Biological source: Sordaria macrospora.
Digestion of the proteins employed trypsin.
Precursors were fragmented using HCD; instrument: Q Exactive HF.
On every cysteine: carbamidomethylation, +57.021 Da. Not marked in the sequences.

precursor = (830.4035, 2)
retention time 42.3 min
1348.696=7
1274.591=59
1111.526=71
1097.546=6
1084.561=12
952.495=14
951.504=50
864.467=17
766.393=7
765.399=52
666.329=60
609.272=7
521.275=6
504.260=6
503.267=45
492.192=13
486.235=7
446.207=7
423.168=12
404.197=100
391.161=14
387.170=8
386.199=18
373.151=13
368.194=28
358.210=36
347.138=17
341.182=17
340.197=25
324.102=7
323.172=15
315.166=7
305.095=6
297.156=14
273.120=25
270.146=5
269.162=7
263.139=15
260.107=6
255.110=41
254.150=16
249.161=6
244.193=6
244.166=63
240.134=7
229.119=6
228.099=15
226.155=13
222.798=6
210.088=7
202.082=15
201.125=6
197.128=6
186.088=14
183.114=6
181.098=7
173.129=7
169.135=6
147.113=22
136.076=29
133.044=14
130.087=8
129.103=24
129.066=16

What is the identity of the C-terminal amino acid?
K, lysine.

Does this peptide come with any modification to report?
None.

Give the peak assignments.
y(1) 147.113, y(2) 244.166, y(3) 404.197, y(4) 503.267, y(5) 666.329, y(6) 765.399, y(7) 864.467, y(8) 951.504, y(9) 1111.526, y(10) 1274.591, b(2) 129.066, b(3) 186.088, b(4) 273.120, y(1)-H2O 129.103, y(1)-NH3 130.087, y(2)-H2O 226.155, y(3)-NH3 387.170, y(4)-NH3 486.235, b(4)-H2O 255.110, b(5)-H2O 368.194, internal SL-CO 173.129, internal SL-H2O 183.114, internal SL 201.125, internal GGS 202.082, internal VC 260.107, internal VY 263.139, internal GGSL 315.166, internal YC 324.102, internal CSV 347.138, internal YVC 423.168, internal CSVV 446.207, immonium C(cam) 133.044, immonium Y 136.076

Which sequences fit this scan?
{"AGGSLYCSVVYVCPK": "99%"}

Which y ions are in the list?
y1, y2, y3, y4, y5, y6, y7, y8, y9 and y10.

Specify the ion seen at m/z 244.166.
It is y(2) at m/z 244.166: the last 2 residues (PK), charge 1+.